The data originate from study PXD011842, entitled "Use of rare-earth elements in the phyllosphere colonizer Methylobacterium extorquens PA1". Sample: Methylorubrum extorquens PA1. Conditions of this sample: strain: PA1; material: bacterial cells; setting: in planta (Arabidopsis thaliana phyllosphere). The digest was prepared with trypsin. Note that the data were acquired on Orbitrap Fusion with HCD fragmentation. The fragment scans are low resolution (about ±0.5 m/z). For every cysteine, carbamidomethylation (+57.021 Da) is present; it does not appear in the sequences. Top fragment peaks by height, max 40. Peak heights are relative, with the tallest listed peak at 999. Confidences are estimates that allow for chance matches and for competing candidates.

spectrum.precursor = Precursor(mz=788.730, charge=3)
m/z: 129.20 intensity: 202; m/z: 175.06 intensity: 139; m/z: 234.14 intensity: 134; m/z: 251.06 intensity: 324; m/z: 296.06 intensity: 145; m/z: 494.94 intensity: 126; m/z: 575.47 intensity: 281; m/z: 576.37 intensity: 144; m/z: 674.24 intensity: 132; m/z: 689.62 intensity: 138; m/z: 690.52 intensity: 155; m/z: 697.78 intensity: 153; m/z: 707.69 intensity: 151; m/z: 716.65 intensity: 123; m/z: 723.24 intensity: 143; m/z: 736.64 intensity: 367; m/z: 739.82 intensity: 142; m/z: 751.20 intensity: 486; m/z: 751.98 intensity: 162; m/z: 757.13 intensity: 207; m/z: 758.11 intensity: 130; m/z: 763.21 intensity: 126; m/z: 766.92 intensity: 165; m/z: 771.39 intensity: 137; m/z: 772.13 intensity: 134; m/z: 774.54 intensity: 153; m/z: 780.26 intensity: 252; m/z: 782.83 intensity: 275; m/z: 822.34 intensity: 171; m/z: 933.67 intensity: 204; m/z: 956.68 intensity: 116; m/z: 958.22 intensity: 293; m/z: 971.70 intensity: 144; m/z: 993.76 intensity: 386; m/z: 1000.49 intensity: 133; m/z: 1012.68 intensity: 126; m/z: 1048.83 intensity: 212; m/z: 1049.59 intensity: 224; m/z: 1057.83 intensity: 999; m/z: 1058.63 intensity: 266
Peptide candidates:
- LHQATRPGESADYSYLGPVFR: very likely, 90%
Modifications: none | Molecular formula: C106H158N30O32 | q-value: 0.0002 | Residues the ladder does not order: T5-R6, P7-L16, G17-F20
Peaks accounted for: [(1057.83, "y19^2"), (751.20, "y20^3"), (993.76, "y18^2"), (251.06, "b2"), (958.22, "y17^2"), (575.47, "y5"), (782.83, "prec-H2O^3"), (1048.83, "y19-H2O^2"), (690.52, "b6-NH3"), (707.69, "b6"), (175.06, "y1"), (689.62, "b6-H2O"), (772.13, "y14-H2O^2")]